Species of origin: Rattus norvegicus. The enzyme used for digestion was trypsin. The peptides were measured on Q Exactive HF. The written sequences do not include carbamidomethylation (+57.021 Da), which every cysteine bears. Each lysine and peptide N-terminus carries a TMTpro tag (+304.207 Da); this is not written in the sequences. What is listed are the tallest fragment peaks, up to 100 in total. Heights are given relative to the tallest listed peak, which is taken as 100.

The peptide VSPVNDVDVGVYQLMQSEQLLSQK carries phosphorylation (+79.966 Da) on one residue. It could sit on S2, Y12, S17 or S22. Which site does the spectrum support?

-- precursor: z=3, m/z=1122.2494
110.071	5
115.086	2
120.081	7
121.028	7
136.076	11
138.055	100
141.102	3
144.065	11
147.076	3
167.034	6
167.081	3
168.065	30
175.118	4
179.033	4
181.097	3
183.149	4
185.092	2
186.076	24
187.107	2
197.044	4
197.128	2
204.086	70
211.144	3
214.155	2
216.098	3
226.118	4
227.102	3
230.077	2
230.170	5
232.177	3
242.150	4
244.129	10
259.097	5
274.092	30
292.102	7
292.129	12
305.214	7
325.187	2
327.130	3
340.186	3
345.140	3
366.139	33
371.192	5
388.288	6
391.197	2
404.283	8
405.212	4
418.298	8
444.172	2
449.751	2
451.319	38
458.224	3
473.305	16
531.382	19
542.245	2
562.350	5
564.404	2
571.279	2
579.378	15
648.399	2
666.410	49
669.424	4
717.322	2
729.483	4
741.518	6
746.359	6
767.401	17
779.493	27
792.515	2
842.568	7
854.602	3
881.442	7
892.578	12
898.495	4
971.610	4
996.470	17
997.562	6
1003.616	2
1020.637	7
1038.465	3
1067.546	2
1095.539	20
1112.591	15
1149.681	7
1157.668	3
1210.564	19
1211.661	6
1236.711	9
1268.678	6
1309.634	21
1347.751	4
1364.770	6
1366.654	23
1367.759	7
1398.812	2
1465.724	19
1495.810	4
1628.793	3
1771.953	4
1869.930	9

S2 accounts for b7 at 1095.539, b9 at 1309.634 and b10 at 1366.654, which Y12 cannot do. b7 at 1095.539, b9 at 1309.634 and b10 at 1366.654: consistent with S2, not with S17. What is seen for y3 at 666.410, y4 at 779.493 and b10 at 1366.654 fits S2 and does not fit S22. S2 carries the modification: VS(+79.97)PVNDVDVGVYQLMQSEQLLSQK.

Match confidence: 0.99
Peaks accounted for: 136.076 is Y immonium, 197.128 is internal-PV, 214.155 is internal-QL-CO, 216.098 is internal-QS, 230.077 is internal-ND, 242.150 is internal-QL, 292.129 is internal-YQ, 305.214 is intact tag, 327.130 is internal-QSE-H2O, 345.140 is internal-QSE, 371.192 is internal-EQL, 391.197 is internal-VYQ, 404.283 is b1, 405.212 is internal-YQL, 444.172 is internal-NDVD, 451.319 is y1, 458.224 is internal-SEQL, 473.305 is b2-H3PO4, 562.350 is y2-NH3, 571.279 is b2, 579.378 is y2, 648.399 is y3-H2O, 666.410 is y3, 669.424 is b4-H3PO4, 767.401 is b4, 779.493 is y4, 881.442 is b5, 892.578 is y5, 898.495 is b6-H3PO4, 996.470 is b6, 997.562 is b7-H3PO4, 1003.616 is y6-NH3, 1020.637 is y6, 1067.546 is a7, 1095.539 is b7, 1112.591 is b8-H3PO4, 1149.681 is y7, 1210.564 is b8, 1211.661 is b9-H3PO4, 1236.711 is y8, 1268.678 is b10-H3PO4, 1309.634 is b9, 1347.751 is y9-NH3, 1364.770 is y9, 1366.654 is b10, 1367.759 is b11-H3PO4, 1465.724 is b11, 1495.810 is y10, 1628.793 is b12, 1771.953 is b14-H3PO4, 1869.930 is b14